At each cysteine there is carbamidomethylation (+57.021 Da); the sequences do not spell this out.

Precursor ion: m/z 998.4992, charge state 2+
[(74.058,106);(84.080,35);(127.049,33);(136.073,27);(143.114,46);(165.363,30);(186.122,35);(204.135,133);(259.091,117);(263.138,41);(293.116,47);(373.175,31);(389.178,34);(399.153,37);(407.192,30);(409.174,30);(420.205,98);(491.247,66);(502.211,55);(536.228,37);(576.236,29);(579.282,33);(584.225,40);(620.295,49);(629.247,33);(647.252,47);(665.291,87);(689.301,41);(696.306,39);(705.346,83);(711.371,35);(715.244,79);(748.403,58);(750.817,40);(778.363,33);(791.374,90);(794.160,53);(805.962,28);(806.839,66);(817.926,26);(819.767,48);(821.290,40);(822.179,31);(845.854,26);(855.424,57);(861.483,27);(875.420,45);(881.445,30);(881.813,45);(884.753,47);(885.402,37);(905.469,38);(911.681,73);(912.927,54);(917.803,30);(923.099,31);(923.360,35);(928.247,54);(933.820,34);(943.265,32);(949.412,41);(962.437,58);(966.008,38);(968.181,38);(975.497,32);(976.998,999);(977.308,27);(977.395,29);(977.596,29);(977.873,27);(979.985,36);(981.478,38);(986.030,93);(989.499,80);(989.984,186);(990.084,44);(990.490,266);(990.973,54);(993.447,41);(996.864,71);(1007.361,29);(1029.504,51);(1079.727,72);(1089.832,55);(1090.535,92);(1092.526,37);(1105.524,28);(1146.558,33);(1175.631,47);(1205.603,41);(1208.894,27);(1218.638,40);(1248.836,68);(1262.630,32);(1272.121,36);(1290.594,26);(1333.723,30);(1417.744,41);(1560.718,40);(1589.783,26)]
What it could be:
- AATYEEIKDAIK(carb)EASEGK - 90%
Error: +2.1 ppm
Explained intensity: 25%
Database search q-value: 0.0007
Neutral mass: 1994.984 Da
Residues the ladder does not order: A1-Y4, E6-I7, S15-E16, G17-K18
Explained peaks: [(204.135, "y2"), (420.205, "y4"), (491.247, "y5"), (620.295, "y6"), (791.374, "y7"), (975.497, "y9"), (1090.535, "y10"), (1218.638, "y11"), (1589.783, "y14"), (407.192, "b4"), (536.228, "b5"), (778.363, "b7"), (1092.526, "b10"), (1205.603, "b11"), (186.122, "y2-H2O"), (389.178, "b4-H2O"), (989.499, "precursor-H2O++"), (989.984, "precursor-NH3++"), (84.080, "imm K-NH3"), (136.073, "imm Y"), (990.490, "precursor-NH3++ M+1")]

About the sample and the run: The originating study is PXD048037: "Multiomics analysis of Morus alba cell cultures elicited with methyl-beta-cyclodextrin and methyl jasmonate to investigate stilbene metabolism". The sample was sourced from Morus alba. Conditions of this sample: material: suspension culture cells; extract: total protein, phenol extraction, tryptic digest. Enzyme: trypsin. Spectra from 6550 iFunnel Q-TOF LC/MS, fragmentation method CID.